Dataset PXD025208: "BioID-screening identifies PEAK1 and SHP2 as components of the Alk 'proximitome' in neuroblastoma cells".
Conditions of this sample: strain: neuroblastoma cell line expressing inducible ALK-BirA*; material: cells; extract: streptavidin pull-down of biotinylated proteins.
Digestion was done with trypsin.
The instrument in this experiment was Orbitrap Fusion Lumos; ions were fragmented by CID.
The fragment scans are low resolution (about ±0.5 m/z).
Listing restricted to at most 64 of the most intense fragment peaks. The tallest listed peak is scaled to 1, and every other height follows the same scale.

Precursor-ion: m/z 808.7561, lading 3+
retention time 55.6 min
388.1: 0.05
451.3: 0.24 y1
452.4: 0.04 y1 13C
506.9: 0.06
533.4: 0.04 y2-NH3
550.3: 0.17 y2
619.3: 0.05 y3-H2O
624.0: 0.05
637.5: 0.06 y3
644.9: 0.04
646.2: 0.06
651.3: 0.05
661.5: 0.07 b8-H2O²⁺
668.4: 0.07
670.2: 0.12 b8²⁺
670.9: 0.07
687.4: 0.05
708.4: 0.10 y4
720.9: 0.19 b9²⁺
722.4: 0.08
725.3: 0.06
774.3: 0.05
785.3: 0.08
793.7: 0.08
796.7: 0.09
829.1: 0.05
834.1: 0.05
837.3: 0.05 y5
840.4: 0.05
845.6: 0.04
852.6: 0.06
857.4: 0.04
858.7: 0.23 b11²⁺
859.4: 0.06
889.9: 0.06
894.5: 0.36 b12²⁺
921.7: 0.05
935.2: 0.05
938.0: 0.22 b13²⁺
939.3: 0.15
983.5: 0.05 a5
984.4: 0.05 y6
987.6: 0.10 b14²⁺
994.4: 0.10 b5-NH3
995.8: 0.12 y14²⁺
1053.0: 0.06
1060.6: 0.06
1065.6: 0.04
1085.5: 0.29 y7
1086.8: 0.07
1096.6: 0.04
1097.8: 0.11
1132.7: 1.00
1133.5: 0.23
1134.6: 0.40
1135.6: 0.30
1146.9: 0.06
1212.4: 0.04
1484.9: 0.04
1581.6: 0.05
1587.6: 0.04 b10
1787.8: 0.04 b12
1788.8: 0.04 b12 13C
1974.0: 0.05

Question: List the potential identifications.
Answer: (+304.21)-EYERENVDTFEASVK(+304.21) (high)